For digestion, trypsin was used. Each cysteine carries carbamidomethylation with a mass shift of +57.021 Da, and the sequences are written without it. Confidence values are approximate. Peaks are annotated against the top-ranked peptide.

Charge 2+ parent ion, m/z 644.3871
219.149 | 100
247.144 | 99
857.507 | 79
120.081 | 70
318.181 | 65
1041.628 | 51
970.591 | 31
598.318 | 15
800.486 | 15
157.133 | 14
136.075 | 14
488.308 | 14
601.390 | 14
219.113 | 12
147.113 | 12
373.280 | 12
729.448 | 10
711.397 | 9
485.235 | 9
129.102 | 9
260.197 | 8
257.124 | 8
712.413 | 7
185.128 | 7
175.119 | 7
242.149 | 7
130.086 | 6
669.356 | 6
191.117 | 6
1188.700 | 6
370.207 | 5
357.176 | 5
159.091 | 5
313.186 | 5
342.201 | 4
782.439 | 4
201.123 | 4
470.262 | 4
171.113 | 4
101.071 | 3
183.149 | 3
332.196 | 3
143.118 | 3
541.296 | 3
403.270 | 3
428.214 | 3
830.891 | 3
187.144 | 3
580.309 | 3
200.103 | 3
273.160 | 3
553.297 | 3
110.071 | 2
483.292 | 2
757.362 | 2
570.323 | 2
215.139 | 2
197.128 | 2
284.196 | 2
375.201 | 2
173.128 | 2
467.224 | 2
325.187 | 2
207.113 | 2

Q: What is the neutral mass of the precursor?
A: From (m/z − 1.00728) × 2 we get 1286.760 Da.

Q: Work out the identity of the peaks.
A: 147.113 y1, 260.197 y2, 373.280 y3, 488.308 y4, 601.390 y5, 729.448 y6, 800.486 y7, 857.507 y8, 970.591 y9, 1041.628 y10, 1188.700 y11, 247.144 b2, 318.181 b3, 129.102 y1-H2O, 130.086 y1-NH3, 219.149 a2, 143.118 LG-CO internal, 157.133 AL-CO internal, 171.113 LG internal, 185.128 AL internal, 191.117 FA-CO internal, 200.103 AQ internal, 219.113 FA internal, 242.149 QL internal, 257.124 GAQ internal, 313.186 AQL internal, 332.196 FAL internal, 342.201 LDL internal, 357.176 QLD internal, 370.207 LGAQ internal, 428.214 AQLD internal, 470.262 QLDL internal, 101.071 imm(Q), 120.081 imm(F)

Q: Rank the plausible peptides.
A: VFALGAQLDLLK
Estimated probability: 99%

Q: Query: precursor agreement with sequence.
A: The calculated m/z comes out at 644.3872, for an error of -0.1 ppm.